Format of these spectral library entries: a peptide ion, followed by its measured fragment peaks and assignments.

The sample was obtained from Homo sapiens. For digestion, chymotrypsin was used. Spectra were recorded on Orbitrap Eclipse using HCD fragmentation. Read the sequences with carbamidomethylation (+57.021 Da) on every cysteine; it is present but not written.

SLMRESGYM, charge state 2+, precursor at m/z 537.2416
(120.066 20%);
(120.081 8%);
(129.102 79%);
(133.032 19%);
(136.076 71%) [imm. Y];
(150.058 63%) [y1];
(169.134 26%);
(173.129 55%) [a2];
(181.561 8%);
(197.128 11%);
(201.124 19%) [b2];
(215.085 19%);
(240.134 22%);
(267.109 10%);
(291.171 8%);
(299.061 9%);
(300.062 10%);
(313.121 9%) [y2];
(320.686 8%);
(345.178 15%);
(380.215 21%);
(395.193 29%);
(412.211 10%);
(413.203 10%);
(417.201 8%);
(424.212 8%);
(426.212 13%);
(444.246 35%);
(448.719 13%);
(452.722 8%);
(465.228 23%);
(474.735 8%);
(488.262 10%) [b4];
(493.223 38%);
(510.271 10%);
(525.775 9%);
(541.297 15%);
(543.316 10%);
(563.304 28%);
(578.273 10%);
(594.270 9%);
(619.807 13%);
(622.264 30%);
(622.360 9%);
(623.276 9%);
(640.365 16%);
(669.836 9%);
(683.835 18%);
(696.330 13%);
(704.339 11%) [b6];
(733.365 21%) [a7];
(742.318 15%) [y6];
(750.359 28%);
(759.421 17%);
(761.360 98%) [b7];
(789.381 8%);
(815.386 20%);
(833.399 10%);
(845.510 9%);
(851.406 15%);
(873.357 64%) [y7];
(876.464 8%);
(896.426 100%) [a8];
(924.422 71%) [b8]
Confidence: 0.99

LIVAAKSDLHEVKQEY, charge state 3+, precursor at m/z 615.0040
(129.102 51%);
(136.076 11%) [imm. Y];
(143.118 8%) [int(VA-CO)];
(171.113 14%) [int(VA)];
(181.561 10%);
(182.081 21%) [y1];
(185.165 9%);
(188.071 10%);
(199.180 100%) [a2];
(200.139 10%) [int(AK)];
(223.155 11%) [int(LH-CO)];
(227.175 44%) [b2];
(242.149 7%) [int(VAA)];
(251.150 44%) [int(LH)];
(258.108 7%) [int(QE)];
(263.140 10%);
(290.161 13%);
(291.164 14%);
(293.114 12%) [y2-H2O];
(326.245 11%) [b3];
(352.199 28%);
(353.201 30%);
(364.188 12%);
(365.192 15%);
(421.173 12%) [y3-H2O];
(466.729 11%) [y7++];
(476.248 8%);
(483.330 7%);
(485.269 7%);
(502.244 7%);
(539.616 12%) [y14+++];
(567.280 18%) [y4];
(577.316 10%);
(597.320 16%);
(624.305 8%) [y10++];
(645.354 11%);
(653.864 12%);
(654.357 7%);
(666.349 9%) [y5];
(668.842 8%);
(669.349 10%);
(685.390 8%);
(688.346 10%) [y11++];
(718.384 18%);
(723.381 8%);
(723.865 11%) [y12++];
(751.376 8%);
(759.379 26%) [y13++];
(781.390 7%);
(791.408 9%);
(795.396 12%) [y6];
(798.471 10%) [b8];
(799.909 7%) [y14-H2O++];
(800.408 12%) [y14-NH3++];
(808.920 37%) [y14++];
(822.442 10%);
(852.428 8%);
(930.337 8%);
(932.453 11%) [y7];
(937.483 8%);
(951.486 19%);
(1050.561 12%);
(1066.524 8%);
(1247.594 14%) [y10]
Confidence: 0.99

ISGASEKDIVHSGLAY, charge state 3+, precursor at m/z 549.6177
(129.102 28%);
(133.043 14%);
(136.076 78%) [imm. Y];
(143.118 25%) [int(GL-CO)];
(165.055 65%);
(171.113 16%) [int(GL)];
(173.128 37%) [a2];
(181.568 9%);
(182.081 100%) [y1];
(201.123 34%) [b2];
(216.098 14%) [int(SGA)];
(225.098 8%) [int(HS)];
(240.134 14%) [b3-H2O];
(253.118 26%) [y2];
(258.145 18%) [b3];
(276.065 34%);
(329.182 9%) [b4];
(331.144 8%);
(389.150 11%);
(419.219 9%);
(446.171 12%);
(469.774 11%);
(470.276 15%);
(475.261 11%);
(475.760 12%);
(484.270 10%);
(512.756 21%);
(532.263 14%);
(539.330 88%);
(541.267 9%);
(556.276 11%);
(569.299 18%) [b11++];
(575.780 27%);
(583.811 12%);
(584.785 32%);
(597.811 10%);
(612.815 12%) [b12++];
(618.321 8%);
(627.328 29%);
(628.823 8%);
(632.320 34%) [b13-H2O++];
(641.326 62%) [b13++];
(647.314 14%) [y6];
(652.414 18%);
(653.416 21%);
(676.846 17%);
(677.346 17%);
(683.869 22%);
(697.868 20%) [b14++];
(723.865 9%) [y14++];
(733.890 10%);
(767.387 25%) [y15++];
(767.881 27%);
(768.433 17%);
(785.357 12%);
(788.379 20%) [b8];
(887.447 18%);
(927.476 9%);
(928.473 33%);
(937.477 9%);
(974.502 9%) [y9];
(1000.529 21%) [b10];
(1024.504 16%);
(1137.590 16%) [b11]
Confidence: 0.99